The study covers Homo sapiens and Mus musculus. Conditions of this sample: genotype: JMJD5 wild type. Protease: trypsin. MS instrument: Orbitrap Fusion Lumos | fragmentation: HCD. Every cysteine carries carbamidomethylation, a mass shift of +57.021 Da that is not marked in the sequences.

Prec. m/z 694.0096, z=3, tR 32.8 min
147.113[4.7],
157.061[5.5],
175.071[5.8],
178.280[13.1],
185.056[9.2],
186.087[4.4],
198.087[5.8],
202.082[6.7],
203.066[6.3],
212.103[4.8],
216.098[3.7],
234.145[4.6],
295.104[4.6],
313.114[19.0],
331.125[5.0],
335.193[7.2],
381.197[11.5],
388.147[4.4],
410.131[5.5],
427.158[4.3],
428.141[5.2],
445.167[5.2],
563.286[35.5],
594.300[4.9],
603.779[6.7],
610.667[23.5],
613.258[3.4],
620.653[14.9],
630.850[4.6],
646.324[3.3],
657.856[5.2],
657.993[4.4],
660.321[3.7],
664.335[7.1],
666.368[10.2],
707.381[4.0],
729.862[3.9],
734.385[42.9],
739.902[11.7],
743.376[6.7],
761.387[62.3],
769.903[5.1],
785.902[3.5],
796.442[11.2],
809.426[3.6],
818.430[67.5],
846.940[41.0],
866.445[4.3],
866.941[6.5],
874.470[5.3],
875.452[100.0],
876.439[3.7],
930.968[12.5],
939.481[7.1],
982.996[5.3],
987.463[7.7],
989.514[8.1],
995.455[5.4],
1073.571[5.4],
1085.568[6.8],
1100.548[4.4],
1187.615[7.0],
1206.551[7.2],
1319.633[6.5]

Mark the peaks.
875.452 (y17++); 818.430 (y15++); 761.387 (y7); 734.385 (y13++); 846.940 (y16++); 563.286 (y5); 313.114 (b3-H2O); 930.968 (y18-NH3++); 381.197 (y7++); 185.056 (b2-H2O); 335.193 (y3); 1206.551 (b12); 664.335 (y6); 939.481 (y18++); 1085.568 (y10); 743.376 (y7-H2O); 603.779 (b12++); 866.941 (y17-NH3++); 1319.633 (b13); 203.066 (b2); 198.087 (int SQ-H2O); 175.071 (a2); 995.455 (b10); 874.470 (y8); 982.996 (y19++); 445.167 (b5); 428.141 (b5-NH3); 769.903 (y14++); 331.125 (b3); 594.300 (int PREPN); 212.103 (int PN); 147.113 (y1); 234.145 (y2); 186.087 (int QG); 388.147 (b4); 427.158 (b5-H2O); 866.445 (y17-H2O++); 707.381 (int PREPNL); 660.321 (b13++); 216.098 (int SQ); 809.426 (y15-H2O++); 613.258 (b7); 646.324 (y6-H2O)

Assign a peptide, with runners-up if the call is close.
N[+0.9840]SQGGPAPREPNLPTPMTSK
ID confidence: 98%

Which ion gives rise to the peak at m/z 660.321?
Ion b13++ is the peak at m/z 660.321: the first 13 residues (NSQGGPAPREPNL), charge 2+.